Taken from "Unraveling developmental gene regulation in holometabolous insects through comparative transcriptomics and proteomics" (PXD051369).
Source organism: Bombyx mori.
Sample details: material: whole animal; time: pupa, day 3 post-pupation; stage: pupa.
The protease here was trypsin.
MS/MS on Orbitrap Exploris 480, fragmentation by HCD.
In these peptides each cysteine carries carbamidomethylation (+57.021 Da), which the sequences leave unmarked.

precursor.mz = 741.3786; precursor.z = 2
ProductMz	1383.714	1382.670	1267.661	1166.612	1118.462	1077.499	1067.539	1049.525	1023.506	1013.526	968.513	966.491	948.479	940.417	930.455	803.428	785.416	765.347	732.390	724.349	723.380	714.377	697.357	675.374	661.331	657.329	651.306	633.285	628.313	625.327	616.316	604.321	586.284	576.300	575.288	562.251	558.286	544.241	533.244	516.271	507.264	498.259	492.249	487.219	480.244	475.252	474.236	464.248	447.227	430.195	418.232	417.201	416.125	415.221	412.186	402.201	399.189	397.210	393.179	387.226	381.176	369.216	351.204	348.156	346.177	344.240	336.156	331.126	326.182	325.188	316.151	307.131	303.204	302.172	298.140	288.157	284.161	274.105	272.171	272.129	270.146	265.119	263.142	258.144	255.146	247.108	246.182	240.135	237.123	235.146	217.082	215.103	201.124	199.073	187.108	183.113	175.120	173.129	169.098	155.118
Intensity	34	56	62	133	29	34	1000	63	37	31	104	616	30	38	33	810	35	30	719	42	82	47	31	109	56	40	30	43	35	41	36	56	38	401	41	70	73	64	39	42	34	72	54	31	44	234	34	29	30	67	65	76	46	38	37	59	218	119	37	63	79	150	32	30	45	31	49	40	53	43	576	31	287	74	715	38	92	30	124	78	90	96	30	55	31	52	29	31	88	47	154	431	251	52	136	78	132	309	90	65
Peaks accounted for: 173.13 [internal-TV-CO] | 183.11 [internal-TV-H2O] | 187.11 [a2] | 199.07 [internal-DT-H2O] | 201.12 [internal-TV] | 215.10 [b2] | 217.08 [internal-DT] | 237.12 [internal-TY-CO] | 240.14 [internal-GVT-H2O] | 246.18 [y2] | 247.11 [internal-TY-H2O] | 258.14 [internal-GVT] | 265.12 [internal-TY] | 274.11 [internal-TGD] | 284.16 [internal-TVT-H2O] | 288.16 [a3] | 298.14 [b3-H2O] | 302.17 [internal-TVT] | 303.20 [y3] | 316.15 [b3] | 331.13 [internal-TGDG] | 336.16 [internal-TYA] | 387.23 [a4] | 393.18 [internal-TYAG] | 397.21 [b4-H2O] | 415.22 [b4] | 417.20 [internal-DTVT] | 418.23 [y4] | 475.25 [y5] | 498.26 [b5-H2O] | 516.27 [b5] | 558.29 [y6-H2O] | 576.30 [y6] | 625.33 [y13-H2O 2+] | 675.37 [y7] | 714.38 [y8-H2O] | 732.39 [y8] | 785.42 [y9-H2O] | 803.43 [y9] | 948.48 [y10-H2O] | 966.49 [y10] | 1049.53 [y11-H2O] | 1067.54 [y11] | 1166.61 [y12] | 1267.66 [y13]
First choice: VDTVTYAGVTGDGVK 0.99
PTMs: none | Monoisotopic mass: 1480.7409 Da | Mass error: +1.2 ppm | Share of listed intensity explained: 74% | Backbone bonds with an ion: 12 of 14 | Neutral mass: 1480.743 Da | Order not fixed by the main ion series: V1-D2, V14-K15